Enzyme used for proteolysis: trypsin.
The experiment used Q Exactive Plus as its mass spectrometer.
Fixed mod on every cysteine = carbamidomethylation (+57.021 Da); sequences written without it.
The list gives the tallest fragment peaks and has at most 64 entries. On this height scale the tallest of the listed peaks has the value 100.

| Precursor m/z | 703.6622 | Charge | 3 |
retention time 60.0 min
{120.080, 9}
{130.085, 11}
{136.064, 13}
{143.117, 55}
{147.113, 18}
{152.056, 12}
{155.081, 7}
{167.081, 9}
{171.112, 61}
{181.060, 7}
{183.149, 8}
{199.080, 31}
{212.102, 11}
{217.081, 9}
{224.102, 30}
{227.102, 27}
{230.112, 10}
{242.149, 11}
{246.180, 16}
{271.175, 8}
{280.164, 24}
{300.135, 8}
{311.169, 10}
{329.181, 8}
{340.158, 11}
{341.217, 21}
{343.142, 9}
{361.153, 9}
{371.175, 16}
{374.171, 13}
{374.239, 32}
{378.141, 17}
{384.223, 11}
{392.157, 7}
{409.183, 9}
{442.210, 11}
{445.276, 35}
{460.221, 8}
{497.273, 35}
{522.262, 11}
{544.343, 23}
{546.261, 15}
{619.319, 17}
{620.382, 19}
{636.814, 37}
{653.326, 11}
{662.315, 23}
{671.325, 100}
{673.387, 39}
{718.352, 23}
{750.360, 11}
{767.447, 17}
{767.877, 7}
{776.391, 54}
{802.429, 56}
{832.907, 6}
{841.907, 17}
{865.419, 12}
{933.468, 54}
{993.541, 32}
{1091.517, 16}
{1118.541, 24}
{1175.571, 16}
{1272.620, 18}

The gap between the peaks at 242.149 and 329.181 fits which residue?
The observed gap, 87.032, agrees with the residue mass of serine (S), 87.032.

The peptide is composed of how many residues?
Its length is 21 residues.

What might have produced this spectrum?
VAASMPLS(+79.97)PGGQMEEVAGAVK
Confidence: firm

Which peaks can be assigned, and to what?
130.085 is y1-NH3 | 143.117 is a2 | 147.113 is y1 | 155.081 is internal PG | 171.112 is b2 | 212.102 is internal PGG | 230.112 is internal AAS | 242.149 is b3 | 246.180 is y2 | 311.169 is b4-H2O | 329.181 is b4 | 340.158 is internal PGGQ | 361.153 is internal AASM | 374.239 is y4 | 378.141 is internal PLS(+79.97) | 442.210 is b5-H2O | 445.276 is y5 | 460.221 is b5 | 522.262 is y10-H2O++ | 544.343 is y6 | 636.814 is y13++ | 671.325 is y14-H3PO4++ | 673.387 is y7 | 776.391 is y16-H3PO4++ | 802.429 is y8 | 841.907 is y17-H3PO4++ | 933.468 is y9 | 1118.541 is y11 | 1175.571 is y12 | 1272.620 is y13